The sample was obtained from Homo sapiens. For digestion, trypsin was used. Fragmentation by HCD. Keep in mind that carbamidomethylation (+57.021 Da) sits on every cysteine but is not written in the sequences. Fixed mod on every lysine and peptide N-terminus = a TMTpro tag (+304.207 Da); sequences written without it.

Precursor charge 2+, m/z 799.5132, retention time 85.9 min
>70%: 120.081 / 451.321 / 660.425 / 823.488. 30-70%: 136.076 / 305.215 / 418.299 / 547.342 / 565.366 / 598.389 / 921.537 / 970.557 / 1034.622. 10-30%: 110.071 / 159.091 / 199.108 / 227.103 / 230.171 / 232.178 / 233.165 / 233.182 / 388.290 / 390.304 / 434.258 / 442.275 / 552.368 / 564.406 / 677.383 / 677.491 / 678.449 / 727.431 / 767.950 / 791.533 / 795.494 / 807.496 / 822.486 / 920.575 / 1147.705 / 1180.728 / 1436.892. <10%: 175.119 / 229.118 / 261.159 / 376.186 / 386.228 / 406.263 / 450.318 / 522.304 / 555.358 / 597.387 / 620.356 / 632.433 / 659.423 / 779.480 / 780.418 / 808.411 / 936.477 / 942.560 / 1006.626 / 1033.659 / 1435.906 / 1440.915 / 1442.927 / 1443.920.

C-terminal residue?
The residue is lysine (K).

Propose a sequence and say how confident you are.
LFLENLIK
Conf.: 99%

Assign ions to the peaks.
120.081: imm(F), 305.215: intact tag, 390.304: a(1), 418.299: b(1), 451.321: y(1), 564.406: y(2), 565.366: b(2), 677.491: y(3), 678.449: b(3), 791.533: y(4), 807.496: b(4), 920.575: y(5), 921.537: b(5), 1006.626: a(6), 1033.659: y(6), 1034.622: b(6), 1147.705: b(7), 1180.728: y(7)

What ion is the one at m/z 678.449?
The peak at m/z 678.449 belongs to b(3), i.e. the first 3 residues (LFL), charge 1+.